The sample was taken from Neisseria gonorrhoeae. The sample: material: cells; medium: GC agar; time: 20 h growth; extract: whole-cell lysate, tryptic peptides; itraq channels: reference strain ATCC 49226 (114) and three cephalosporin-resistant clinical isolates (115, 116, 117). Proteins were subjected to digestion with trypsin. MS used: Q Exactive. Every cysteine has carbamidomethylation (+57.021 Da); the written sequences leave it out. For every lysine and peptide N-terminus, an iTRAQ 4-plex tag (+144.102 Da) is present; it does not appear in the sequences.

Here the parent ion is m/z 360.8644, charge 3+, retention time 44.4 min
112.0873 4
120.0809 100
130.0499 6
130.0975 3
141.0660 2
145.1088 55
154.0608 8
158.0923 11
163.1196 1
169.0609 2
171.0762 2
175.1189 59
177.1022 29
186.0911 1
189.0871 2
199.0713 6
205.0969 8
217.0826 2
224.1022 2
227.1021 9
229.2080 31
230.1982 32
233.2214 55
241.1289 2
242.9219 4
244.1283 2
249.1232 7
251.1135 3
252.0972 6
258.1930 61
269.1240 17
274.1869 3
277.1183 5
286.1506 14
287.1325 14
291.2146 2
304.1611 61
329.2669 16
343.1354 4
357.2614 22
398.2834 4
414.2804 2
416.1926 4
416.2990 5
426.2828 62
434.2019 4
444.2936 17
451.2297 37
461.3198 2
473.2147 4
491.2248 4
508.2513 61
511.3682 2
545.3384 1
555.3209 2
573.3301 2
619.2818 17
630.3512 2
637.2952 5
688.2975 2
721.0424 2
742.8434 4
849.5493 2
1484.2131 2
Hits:
- LVSEGFER, probability 99%
Modifications: only the fixed ones; Calculated mass: 1079.5733 Da; Explained intensity: 79%; Bonds covered: 7 of 7; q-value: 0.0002; Protein's organism: Neisseria gonorrhoeae
Interpreted peaks:
* 112.0873 = imm(R-NH3)
* 120.0809 = imm(F)
* 145.1088 = whole tag
* 158.0923 = y1-NH3
* 175.1189 = y1
* 177.1022 = internal GF-CO
* 189.0871 = internal SE-CO
* 199.0713 = internal SE-H2O
* 205.0969 = internal GF
* 217.0826 = internal SE
* 230.1982 = a1
* 249.1232 = internal FE-CO
* 258.1930 = b1
* 277.1183 = internal FE
* 286.1506 = y2-H2O
* 287.1325 = y2-NH3
* 304.1611 = y2
* 329.2669 = a2
* 357.2614 = b2
* 416.2990 = a3
* 426.2828 = b3-H2O
* 434.2019 = y3-NH3
* 444.2936 = b3
* 451.2297 = y3
* 491.2248 = y4-NH3
* 508.2513 = y4
* 545.3384 = a4
* 555.3209 = b4-H2O
* 573.3301 = b4
* 619.2818 = y5-H2O
* 630.3512 = b5
* 637.2952 = y5